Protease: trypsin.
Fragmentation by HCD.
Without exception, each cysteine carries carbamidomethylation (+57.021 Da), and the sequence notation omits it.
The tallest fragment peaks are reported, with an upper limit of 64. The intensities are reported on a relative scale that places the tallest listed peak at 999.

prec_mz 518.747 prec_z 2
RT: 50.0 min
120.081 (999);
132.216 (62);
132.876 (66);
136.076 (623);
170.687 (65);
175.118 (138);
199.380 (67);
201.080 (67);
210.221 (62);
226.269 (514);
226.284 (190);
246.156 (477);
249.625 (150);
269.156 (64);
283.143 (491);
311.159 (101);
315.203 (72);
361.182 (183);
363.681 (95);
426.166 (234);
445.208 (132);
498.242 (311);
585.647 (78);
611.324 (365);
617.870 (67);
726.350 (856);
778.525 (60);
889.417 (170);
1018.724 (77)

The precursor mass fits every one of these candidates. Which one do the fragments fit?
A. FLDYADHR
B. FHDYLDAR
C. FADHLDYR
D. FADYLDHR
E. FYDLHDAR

Choose E, FYDLHDAR. Matching b and y ions: 5 for A, 5 for B, 3 for C, 3 for D and 11 for E.

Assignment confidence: 99%
Marked peaks: 120.081: imm F, 726.350: y6, 136.076: imm Y, 283.143: a2, 246.156: y2, 611.324: y5, 498.242: y4, 426.166: b3, 361.182: y3, 889.417: y7, 249.625: y4++, 175.118: y1, 445.208: y7++, 363.681: y6++